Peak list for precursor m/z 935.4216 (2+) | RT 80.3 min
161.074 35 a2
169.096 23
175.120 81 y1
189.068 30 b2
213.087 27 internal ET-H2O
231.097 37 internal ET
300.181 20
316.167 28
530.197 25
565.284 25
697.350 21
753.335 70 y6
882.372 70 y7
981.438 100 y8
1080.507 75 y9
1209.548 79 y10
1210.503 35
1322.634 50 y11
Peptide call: GMETELEVVEGMQFDR, probability 0.99
PTMs: none | Monoisotopic mass: 1868.8285 Da | Error: +0.1 ppm | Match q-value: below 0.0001 | Taxon: Streptococcus pneumoniae | Neutral mass: 1868.829 Da | Order taken from the database: G1-M2, E3-E5, G11-D15

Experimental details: Sample organism: Streptococcus pneumoniae TIGR4. The study checks for ribosomal protein bL27 and its N-terminal processing in purified 70S ribosomes of Streptococcus pneumoniae. Ribosomes from wild-type TIGR4 are compared with those from a TIGR4 mutant lacking the Prp protease, one run each. Conditions of this sample: strain: TIGR4; material: purified 70S ribosome; extract: in-gel trypsin digest, three gel slices. Digestion: trypsin. MS used: Q Exactive HF.